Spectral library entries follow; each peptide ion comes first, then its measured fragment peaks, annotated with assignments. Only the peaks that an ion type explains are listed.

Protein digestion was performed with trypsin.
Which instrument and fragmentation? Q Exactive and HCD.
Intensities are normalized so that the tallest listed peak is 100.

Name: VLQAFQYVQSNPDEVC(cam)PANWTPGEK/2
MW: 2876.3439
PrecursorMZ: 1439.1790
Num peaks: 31
341.22 9 b3
347.17 7 int. QAF
430.23 100 y4
531.27 33 y5
559.32 13 b5
687.38 15 b6
717.36 13 y6
831.40 12 y7
833.42 6 b7-NH3
850.44 28 b7
932.49 5 b8-NH3
949.51 27 b8
999.49 49 y9
1077.57 14 b9
1142.50 4 y10-NH3
1159.52 39 y10
1164.60 8 b10
1258.59 10 y11
1260.63 7 b11-H2O
1278.64 7 b11
1387.63 8 y12
1582.68 5 y14-NH3
1599.71 63 y14
1713.75 21 y15
1718.84 5 b15
1800.78 30 y16
1911.82 15 y17-NH3
1928.85 20 y17
2027.92 16 y18
2190.98 13 y19
2319.04 5 y20
Assignment confidence: 0.99

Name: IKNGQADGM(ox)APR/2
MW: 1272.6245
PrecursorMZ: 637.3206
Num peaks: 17
101.07 25 imm. Q
175.12 76 y1
242.19 57 b2
272.17 15 y2
356.23 19 b3
547.27 35 y5
548.78 21 y11-CH4SO 2+
580.78 68 y11 2+
605.32 73 prec-CH4SO 2+
628.31 49 prec-H2O 2+
628.81 56 prec-NH3 2+
662.29 16 y6
733.33 27 y7
854.41 15 y9-CH4SO
918.41 37 y9
968.45 63 y10-CH4SO
1032.45 100 y10
Assignment confidence: 0.99

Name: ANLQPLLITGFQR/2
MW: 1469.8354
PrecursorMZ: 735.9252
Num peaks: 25
120.08 4 imm. F
158.09 2 a2
169.06 4 b2-NH3
175.12 3 y1
183.15 2 int. PL-CO
186.09 42 b2
205.10 3 int. GF
211.14 4 int. PL
228.13 2 int. NL
242.15 13 int. LQ
271.18 4 a3
276.13 3 int. FQ
299.17 29 b3
324.23 2 int. PLL
409.22 2 b4-H2O
410.20 4 b4-NH3
427.23 5 b4
507.27 5 y4
522.81 6 y9 2+
577.84 6 y10-H2O 2+
608.31 13 y5
721.40 14 y6
834.48 10 y7
1044.62 100 y9
1172.68 6 y10
Assignment confidence: 0.99

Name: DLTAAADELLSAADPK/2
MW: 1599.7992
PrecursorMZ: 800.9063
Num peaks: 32
129.10 10 y1-H2O
145.10 10 int. TA-CO
147.11 9 y1
173.09 19 int. TA
201.12 67 a2
226.15 10 y2-H2O
229.12 45 b2
244.13 15 int. TAA
244.17 100 y2
258.11 9 int. AAD
312.16 60 b3-H2O
329.15 13 int. AAAD
330.17 34 b3
359.19 20 y3
383.19 51 b4-H2O
401.20 18 b4
444.24 9 a5
454.23 18 b5-H2O
472.24 30 b5
501.27 19 y5
543.28 11 b6
588.30 53 y6
701.38 35 y7
787.34 9 b8
814.47 24 y8
900.43 10 b9
943.51 19 y9
1058.53 53 y10
1129.57 69 y11
1200.61 53 y12
1271.64 22 y13
1372.69 11 y14
Assignment confidence: 0.99